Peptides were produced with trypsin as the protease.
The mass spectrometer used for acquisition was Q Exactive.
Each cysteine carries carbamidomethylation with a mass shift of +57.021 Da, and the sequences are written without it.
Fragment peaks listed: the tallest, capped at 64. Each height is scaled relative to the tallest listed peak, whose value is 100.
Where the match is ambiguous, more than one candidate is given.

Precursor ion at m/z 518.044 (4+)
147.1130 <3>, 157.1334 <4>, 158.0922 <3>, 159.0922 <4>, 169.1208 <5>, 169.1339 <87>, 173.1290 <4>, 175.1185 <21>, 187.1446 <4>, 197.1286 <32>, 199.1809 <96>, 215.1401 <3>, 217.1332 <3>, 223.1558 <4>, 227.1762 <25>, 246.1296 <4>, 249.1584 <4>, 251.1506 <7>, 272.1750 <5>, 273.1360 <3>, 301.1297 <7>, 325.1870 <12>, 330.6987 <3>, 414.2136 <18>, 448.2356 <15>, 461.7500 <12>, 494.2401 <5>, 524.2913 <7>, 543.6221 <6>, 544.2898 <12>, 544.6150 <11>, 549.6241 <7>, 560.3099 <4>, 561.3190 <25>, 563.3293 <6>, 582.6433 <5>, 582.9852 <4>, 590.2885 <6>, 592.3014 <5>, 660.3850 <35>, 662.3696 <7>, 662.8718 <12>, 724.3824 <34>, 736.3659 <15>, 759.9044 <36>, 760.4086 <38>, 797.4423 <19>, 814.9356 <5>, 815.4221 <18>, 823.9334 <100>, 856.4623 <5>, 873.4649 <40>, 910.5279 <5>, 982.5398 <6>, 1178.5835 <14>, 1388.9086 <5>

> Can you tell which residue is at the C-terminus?
Arginine, symbol R.

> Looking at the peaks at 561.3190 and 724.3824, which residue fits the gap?
The residue matching the gap of 163.0634 is tyrosine (Y), residue mass 163.0633.

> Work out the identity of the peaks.
  175.1185 y1
  448.2356 y3
  561.3190 y4
  724.3824 y5
  1178.5835 y9
  759.9044 y12^2
  823.9334 y13^2
  549.6241 y13^3
  873.4649 y14^2
  582.6433 y14^3
  227.1762 b2
  158.0922 y1-NH3
  544.2898 y4-NH3
  815.4221 y13-NH3^2
  199.1809 a2
  169.1339 internal-PV-CO
  197.1286 internal-PV
  273.1360 internal-YH-CO
  301.1297 internal-YH
  325.1870 internal-PVQ
  414.2136 internal-HYI
  760.4086 y12^2 isotope

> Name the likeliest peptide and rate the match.
* ILPVQAIRPGYHYICLR, 0.99

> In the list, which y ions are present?
y1, y3, y4, y5, y9, y12, y13 and y14.

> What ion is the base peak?
The ion y13^2 gives the peak at m/z 823.9334; it corresponds to the last 13 residues (QAIRPGYHYICLR), charge 2+.